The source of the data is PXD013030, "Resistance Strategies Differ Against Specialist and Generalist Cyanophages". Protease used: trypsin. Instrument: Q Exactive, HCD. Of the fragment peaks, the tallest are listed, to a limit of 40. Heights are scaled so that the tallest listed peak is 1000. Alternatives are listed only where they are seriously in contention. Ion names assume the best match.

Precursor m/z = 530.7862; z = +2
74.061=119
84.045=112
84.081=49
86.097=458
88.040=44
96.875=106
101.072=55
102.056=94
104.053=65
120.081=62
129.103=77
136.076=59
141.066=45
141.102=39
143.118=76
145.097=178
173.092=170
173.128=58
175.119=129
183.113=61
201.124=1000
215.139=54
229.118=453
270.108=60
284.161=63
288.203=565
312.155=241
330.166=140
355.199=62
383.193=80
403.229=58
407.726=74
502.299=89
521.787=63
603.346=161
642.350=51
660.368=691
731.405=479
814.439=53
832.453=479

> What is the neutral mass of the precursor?
1059.558 Da, calculated as (m/z − 1.00728) × 2.

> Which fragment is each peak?
y1 = 175.119; y2 = 288.203; y3 = 403.229; y4 = 502.299; y5 = 603.346; y6 = 660.368; y7 = 731.405; y8 = 832.453; b2 = 229.118; b3 = 330.166; y8-18 = 814.439; y8-18^2 = 407.726; b3-18 = 312.155; b4-18 = 383.193; a1 = 88.040; a2 = 201.124; int. TA-28 = 145.097; int. TA = 173.092; int. LT = 215.139; imm T = 74.061; imm L/I = 86.097

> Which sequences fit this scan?
DLTAGTVDLR
Certainty: 0.99

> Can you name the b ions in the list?
b2 and b3.

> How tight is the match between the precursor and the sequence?
We calculate m/z 530.7853, so the error is +1.7 ppm.

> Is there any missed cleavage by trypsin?
None present.